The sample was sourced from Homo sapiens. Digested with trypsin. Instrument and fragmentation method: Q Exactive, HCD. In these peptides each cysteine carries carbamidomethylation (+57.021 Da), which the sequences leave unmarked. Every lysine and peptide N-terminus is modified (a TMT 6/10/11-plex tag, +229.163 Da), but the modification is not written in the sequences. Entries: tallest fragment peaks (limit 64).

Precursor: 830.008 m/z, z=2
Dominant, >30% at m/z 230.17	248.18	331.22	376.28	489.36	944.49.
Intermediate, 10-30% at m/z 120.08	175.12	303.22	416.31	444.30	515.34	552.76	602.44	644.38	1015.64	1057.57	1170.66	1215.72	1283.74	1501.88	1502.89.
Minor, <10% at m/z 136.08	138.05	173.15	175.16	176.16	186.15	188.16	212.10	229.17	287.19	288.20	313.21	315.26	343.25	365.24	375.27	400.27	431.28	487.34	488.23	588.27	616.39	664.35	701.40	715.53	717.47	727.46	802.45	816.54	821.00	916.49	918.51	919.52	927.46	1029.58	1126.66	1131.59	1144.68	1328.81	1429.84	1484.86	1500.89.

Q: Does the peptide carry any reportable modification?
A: No modification to report.

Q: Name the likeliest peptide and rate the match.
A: TIAEGENLLLK, 99%

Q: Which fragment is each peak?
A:
376.28 → y1
489.36 → y2
602.44 → y3
715.53 → y4
1015.64 → y7
1144.68 → y8
1215.72 → y9
1328.81 → y10
331.22 → b1
444.30 → b2
515.34 → b3
644.38 → b4
701.40 → b5
944.49 → b7
1057.57 → b8
1170.66 → b9
1283.74 → b10
1126.66 → y8-H2O
927.46 → b7-NH3
303.22 → a1
416.31 → a2
487.34 → a3
616.39 → a4
916.49 → a7
1029.58 → a8
821.00 → prec-H2O++
230.17 → tag ion

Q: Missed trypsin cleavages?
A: The peptide contains none.

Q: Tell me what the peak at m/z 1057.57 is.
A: m/z: 1057.57 | Ion: b8 | Description: the first 8 residues (TIAEGENL), charge 1+

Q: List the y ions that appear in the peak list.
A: y1, y2, y3, y4, y7, y8, y9 and y10.